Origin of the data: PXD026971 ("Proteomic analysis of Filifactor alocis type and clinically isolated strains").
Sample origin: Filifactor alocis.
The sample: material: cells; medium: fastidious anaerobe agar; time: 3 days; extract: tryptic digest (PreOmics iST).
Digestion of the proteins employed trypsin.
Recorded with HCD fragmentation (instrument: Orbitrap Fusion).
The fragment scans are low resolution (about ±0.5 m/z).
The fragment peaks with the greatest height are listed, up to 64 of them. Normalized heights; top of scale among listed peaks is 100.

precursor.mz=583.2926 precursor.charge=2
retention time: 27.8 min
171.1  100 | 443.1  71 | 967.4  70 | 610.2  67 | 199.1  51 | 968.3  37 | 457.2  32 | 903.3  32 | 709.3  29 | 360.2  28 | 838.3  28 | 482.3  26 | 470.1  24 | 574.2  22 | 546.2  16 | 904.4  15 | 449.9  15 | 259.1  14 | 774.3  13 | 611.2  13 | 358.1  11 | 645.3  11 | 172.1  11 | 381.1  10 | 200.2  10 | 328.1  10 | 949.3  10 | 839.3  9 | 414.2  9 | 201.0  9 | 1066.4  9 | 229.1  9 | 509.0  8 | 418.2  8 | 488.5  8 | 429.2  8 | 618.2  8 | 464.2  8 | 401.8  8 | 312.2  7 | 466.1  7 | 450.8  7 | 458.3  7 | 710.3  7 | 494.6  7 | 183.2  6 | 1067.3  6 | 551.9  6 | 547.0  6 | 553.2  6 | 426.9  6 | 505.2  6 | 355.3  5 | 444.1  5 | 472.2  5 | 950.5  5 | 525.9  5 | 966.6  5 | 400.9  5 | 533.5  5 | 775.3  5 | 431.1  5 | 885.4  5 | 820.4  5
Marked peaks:
- a2, 171.1
- y9, 967.4
- y6, 610.2
- b2, 199.1
- y9 isotope, 968.3
- b4, 457.2
- y7, 709.3
- y8, 838.3
- y4, 482.3
- prec-H2O++, 574.2
- y6 isotope, 611.2
- y3, 381.1
- b3, 328.1
- y9-H2O, 949.3
- y8 isotope, 839.3
- y10, 1066.4
- a4, 429.2
- y4-H2O, 464.2
- b4 isotope, 458.3
- y7 isotope, 710.3
- y10 isotope, 1067.3
- y5, 553.2
- y7++, 355.3
- y8-H2O, 820.4
Sequence: VVEEVGATSM[Oxidation]K
P(correct): 0.99
Other possibilities: none close
PTMs: oxidation on M10 | Precursor error: +0.9 ppm | Backbone bonds with an ion: 8 of 10 | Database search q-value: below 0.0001 | Observed mass: 1164.571 Da | Order not fixed by the main ion series: S9-K11